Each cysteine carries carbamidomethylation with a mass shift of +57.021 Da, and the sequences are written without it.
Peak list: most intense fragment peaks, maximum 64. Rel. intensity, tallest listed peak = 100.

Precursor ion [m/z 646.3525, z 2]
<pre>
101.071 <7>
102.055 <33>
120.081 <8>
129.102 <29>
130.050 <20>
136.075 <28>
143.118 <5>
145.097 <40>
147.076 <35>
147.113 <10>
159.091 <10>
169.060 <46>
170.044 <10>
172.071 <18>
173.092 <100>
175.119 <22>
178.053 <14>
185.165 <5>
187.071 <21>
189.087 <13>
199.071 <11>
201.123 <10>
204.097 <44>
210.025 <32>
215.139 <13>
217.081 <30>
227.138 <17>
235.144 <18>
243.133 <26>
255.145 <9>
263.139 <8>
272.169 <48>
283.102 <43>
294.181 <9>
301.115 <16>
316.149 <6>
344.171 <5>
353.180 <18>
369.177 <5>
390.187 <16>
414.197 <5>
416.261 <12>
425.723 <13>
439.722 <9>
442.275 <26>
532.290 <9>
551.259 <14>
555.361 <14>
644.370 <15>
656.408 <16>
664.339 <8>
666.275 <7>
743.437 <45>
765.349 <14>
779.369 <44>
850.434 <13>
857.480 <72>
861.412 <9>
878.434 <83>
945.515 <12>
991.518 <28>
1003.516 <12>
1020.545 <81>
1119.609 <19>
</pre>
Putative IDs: {"TAVYNSTLGIPR": "high, 99%"}
Elemental formula: C57H94N16O18 | Explained intensity: 38% | Cleavages seen: 8 of 11 | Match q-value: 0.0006 | Organism: Dictyostelium discoideum | Neutral mass: 1290.690 Da | Order taken from the database: T1-A2, V3-Y4, G9-I10
Labelled peaks: 173.09 is b2 | 1020.55 is b10 | 857.48 is y8 | 272.17 is y2 | 743.44 is y7 | 145.10 is a2 | 136.08 is immonium Y | 442.28 is y4 | 175.12 is y1 | 1119.61 is y10 | 656.41 is y6 | 555.36 is y5 | 850.43 is b8 | 1003.52 is b10-NH3 | 255.15 is y2-NH3

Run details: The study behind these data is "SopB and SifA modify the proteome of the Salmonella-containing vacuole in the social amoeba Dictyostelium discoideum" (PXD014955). The study covers Dictyostelium discoideum and Salmonella enterica subsp. enterica serovar Typhimurium str. 14028S. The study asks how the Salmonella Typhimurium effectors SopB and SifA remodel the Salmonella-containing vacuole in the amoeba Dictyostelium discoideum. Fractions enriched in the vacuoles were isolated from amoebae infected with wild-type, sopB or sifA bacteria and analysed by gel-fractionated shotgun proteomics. Experimental condition: fraction: gel slice 1. The protease here was trypsin. Data were collected with HCD fragmentation on Q Exactive.